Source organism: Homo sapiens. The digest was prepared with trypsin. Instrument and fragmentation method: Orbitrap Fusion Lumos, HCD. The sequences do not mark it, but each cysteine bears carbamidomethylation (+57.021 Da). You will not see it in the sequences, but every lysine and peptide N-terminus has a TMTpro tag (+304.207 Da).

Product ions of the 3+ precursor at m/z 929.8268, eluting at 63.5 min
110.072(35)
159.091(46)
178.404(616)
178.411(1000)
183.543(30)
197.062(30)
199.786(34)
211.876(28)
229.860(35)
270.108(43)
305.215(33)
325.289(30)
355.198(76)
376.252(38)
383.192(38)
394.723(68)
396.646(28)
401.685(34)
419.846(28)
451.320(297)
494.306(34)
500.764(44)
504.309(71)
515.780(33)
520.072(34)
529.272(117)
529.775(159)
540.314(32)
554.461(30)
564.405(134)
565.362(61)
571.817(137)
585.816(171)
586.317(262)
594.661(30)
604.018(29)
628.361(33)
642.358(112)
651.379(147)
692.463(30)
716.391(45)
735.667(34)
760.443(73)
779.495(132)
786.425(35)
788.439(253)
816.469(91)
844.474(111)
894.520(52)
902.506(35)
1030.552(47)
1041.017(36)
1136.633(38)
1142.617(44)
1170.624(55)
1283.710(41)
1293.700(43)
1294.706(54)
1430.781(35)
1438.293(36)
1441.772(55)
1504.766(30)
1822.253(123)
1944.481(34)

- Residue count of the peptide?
  20 amino acid residues.

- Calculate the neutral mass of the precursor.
  2786.459 Da, where the mass equals 3 times (m/z − 1.00728).

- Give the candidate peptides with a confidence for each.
  1. AQFHPDGLIFGTGTM(+15.99)DSQIK	secure, 99%

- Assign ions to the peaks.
  110.072 [imm(H)], 270.108 [internal PDG], 305.215 [tag ion], 376.252 [b(1)], 383.192 [internal PDGL], 394.723 [b(4) 2+], 451.320 [y(1)], 500.764 [b(6) 2+], 504.309 [b(2)], 529.272 [b(7) 2+], 564.405 [y(2)], 585.816 [b(8) 2+], 642.358 [b(9) 2+], 651.379 [b(3)], 692.463 [y(3)], 760.443 [a(4)], 779.495 [y(4)], 788.439 [b(4)], 894.520 [y(5)], 1170.624 [b(8)], 1283.710 [b(9)], 1293.700 [y(10)-CH4SO], 1294.706 [y(10)-CH4SO iso1], 1430.781 [b(10)], 1504.766 [y(11)]

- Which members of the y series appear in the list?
  y1, y2, y3, y4, y5 and y11.